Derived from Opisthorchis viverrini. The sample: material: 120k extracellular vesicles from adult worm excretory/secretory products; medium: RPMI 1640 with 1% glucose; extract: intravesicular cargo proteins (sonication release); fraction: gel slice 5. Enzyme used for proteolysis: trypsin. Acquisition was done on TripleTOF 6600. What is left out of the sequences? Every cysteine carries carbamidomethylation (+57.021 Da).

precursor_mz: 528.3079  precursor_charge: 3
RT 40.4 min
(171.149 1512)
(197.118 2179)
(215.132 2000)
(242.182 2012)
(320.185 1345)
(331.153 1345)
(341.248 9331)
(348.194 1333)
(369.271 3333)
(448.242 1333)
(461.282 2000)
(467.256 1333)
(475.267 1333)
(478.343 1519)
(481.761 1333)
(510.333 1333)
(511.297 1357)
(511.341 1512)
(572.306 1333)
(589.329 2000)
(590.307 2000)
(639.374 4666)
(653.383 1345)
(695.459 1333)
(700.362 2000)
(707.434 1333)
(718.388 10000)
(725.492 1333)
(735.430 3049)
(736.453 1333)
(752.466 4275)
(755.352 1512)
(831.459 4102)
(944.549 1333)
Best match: VANLLQLIEQINSK
Posterior probability: 99%
Mods: none
Monoisotopic mass: 1581.9090 Da
Mass error: -4.5 ppm
Bonds covered: 7 of 13
From protein: Uncharacterized protein (T265_04341, A0A074ZNI8)
Species: Opisthorchis viverrini
Precursor neutral mass: 1581.902 Da
Residues whose order the peaks leave open: V1-L5, N12-K14
Identified fragments: y3-NH3 = 331.153, y3 = 348.194, y4 = 461.282, b5 = 511.341, y5-NH3 = 572.306, y5 = 589.329, b6 = 639.374, y6-H2O = 700.362, y6 = 718.388, b7-NH3 = 735.430, b7 = 752.466, y7 = 831.459, y8 = 944.549